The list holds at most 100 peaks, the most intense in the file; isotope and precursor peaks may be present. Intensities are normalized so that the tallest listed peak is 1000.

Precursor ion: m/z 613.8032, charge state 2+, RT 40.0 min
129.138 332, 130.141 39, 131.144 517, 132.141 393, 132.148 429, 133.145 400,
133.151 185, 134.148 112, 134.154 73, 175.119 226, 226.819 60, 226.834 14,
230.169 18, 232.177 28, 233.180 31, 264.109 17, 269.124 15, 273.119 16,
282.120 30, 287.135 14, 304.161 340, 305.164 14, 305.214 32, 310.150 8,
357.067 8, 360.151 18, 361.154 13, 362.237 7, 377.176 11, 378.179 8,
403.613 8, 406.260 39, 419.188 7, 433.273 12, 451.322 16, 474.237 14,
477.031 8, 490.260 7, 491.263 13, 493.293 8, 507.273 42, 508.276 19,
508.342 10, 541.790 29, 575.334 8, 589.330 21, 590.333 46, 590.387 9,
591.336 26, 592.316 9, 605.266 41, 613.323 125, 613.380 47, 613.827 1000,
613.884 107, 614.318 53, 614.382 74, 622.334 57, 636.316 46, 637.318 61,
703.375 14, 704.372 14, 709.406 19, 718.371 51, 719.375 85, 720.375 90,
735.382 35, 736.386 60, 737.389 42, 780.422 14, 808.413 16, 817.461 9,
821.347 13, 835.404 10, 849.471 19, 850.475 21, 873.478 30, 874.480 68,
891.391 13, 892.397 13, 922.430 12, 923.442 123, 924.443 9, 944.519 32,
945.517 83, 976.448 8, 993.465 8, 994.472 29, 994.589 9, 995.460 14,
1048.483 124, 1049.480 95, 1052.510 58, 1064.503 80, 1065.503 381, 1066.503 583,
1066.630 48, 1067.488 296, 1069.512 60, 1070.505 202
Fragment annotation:
m/z 175.119: y1 +R
m/z 304.161: y2 +E
m/z 419.188: y3 +D
m/z 605.266: y4 +W
m/z 821.347: y6 +SE
m/z 406.260: b1 +(tmtpro)-T
m/z 493.293: b2 +S
m/z 622.334: b3 +E
m/z 808.413: b4 +W
m/z 923.442: b5 +D
m/z 287.135: y2-NH3
m/z 780.422: a4
m/z 305.214: whole tag
m/z 129.138: reporter
m/z 130.141: reporter
m/z 131.144: reporter
m/z 132.141: reporter
m/z 132.148: reporter
m/z 133.145: reporter
m/z 133.151: reporter
m/z 134.148: reporter
m/z 134.154: reporter
m/z 305.164: y2 isotope
m/z 924.443: b5 isotope
What it could be:
1) (tmtpro)-TSEWDER, probability 0.99
Matched intensity: 42%
Observed mass: 1225.592 Da
Residues whose order the peaks leave open: none
Probable second peptide in the scan: (tmtpro)-SDEVLSDR, charge 2, m/z 612.82; its peaks: y3 377.176, y4 490.260, b2 507.273, y5 589.330, b3 636.316, y6 718.371, b4 735.382

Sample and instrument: The digest was prepared with trypsin. Acquired on Orbitrap Fusion Lumos.